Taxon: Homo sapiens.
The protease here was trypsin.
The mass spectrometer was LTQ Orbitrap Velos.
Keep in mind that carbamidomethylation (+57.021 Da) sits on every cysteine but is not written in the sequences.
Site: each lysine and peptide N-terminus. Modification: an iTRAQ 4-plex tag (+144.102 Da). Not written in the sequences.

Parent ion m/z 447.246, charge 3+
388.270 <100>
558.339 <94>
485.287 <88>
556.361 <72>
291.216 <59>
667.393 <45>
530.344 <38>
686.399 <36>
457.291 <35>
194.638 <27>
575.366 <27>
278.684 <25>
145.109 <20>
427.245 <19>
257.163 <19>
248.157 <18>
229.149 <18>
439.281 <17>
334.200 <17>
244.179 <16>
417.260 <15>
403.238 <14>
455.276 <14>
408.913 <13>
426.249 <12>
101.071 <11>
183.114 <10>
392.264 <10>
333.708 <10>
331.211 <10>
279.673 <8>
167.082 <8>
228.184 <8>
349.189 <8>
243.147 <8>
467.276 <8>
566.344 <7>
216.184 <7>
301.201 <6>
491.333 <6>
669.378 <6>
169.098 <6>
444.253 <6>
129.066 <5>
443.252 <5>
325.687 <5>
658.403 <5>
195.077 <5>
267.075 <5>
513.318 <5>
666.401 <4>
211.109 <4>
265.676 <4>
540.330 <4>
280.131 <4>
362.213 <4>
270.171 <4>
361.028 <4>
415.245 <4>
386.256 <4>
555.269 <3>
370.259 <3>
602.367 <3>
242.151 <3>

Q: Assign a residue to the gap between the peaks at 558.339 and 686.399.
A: Delta = 128.060; match: glutamine (Q) (residue mass 128.059).

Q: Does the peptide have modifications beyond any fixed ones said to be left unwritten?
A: Yes, the peptide carries phosphorylation on S7.

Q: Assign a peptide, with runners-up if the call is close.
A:
  VSNLQVS[Phospho]PK 99%

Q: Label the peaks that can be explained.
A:
101.071,immonium Q
145.109,tag ion
194.638,y(2)²⁺
216.184,a(1)
229.149,y(3)-H3PO4²⁺
242.151,int LQ
244.179,b(1)
267.075,int VS[Phospho]
278.684,y(4)-H3PO4²⁺
291.216,y(1)
331.211,b(2)
370.259,y(2)-H2O
388.270,y(2)
417.260,a(3)
427.245,b(3)-H2O
457.291,y(3)-H3PO4
530.344,a(4)
540.330,b(4)-H2O
555.269,y(3)
556.361,y(4)-H3PO4
558.339,b(4)
658.403,a(5)
669.378,b(5)-NH3
686.399,b(5)